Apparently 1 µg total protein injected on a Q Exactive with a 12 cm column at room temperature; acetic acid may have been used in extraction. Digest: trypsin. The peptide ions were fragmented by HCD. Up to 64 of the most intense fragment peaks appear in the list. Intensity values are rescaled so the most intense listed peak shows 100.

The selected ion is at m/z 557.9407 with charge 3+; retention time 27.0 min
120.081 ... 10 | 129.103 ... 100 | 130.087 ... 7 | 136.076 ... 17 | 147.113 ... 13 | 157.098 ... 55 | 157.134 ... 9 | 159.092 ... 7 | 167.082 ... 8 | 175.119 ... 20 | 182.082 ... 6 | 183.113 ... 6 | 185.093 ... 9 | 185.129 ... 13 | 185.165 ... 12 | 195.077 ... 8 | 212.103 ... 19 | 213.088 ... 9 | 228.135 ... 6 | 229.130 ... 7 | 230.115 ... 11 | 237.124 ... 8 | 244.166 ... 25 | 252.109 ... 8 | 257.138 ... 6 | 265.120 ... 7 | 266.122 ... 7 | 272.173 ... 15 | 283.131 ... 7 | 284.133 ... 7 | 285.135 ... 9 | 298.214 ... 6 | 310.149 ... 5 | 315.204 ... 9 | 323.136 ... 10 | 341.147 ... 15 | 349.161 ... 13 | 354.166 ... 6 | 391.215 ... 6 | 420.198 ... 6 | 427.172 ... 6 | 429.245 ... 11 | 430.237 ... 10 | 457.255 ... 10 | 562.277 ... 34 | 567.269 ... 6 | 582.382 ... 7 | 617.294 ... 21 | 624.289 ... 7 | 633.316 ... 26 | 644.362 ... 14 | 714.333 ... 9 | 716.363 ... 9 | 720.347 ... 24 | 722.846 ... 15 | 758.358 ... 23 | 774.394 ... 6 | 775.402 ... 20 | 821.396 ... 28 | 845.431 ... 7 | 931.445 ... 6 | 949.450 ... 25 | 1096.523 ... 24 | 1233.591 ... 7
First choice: GVAPNHFQTSAGNCLR
Probability: 0.99
PTMs: none
Precursor mass error: +3.3 ppm
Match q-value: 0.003
Neutral mass: 1670.800 Da
Residues whose order the peaks leave open: G1-V2, P4-N5, G12-N13, C14-L15
Identified fragments:
ion	m/z
a2	129.103
b2	157.098
y5	562.277
y8	821.396
y6	633.316
y9	949.450
y7	720.347
y10	1096.523
y14^2+	758.358
y11^2+	617.294
y1	175.119
internal PN	212.103
y13^2+	722.846
internal PNH	349.161
internal QT	230.115
F immonium	120.081
internal HF	285.135
y13-NH3^2+	714.333
internal NH	252.109
internal PNHFQ	624.289
y11	1233.591
b3	228.135
internal APNH	420.198
internal HF-CO	257.138
y9-H2O	931.445
y3	391.215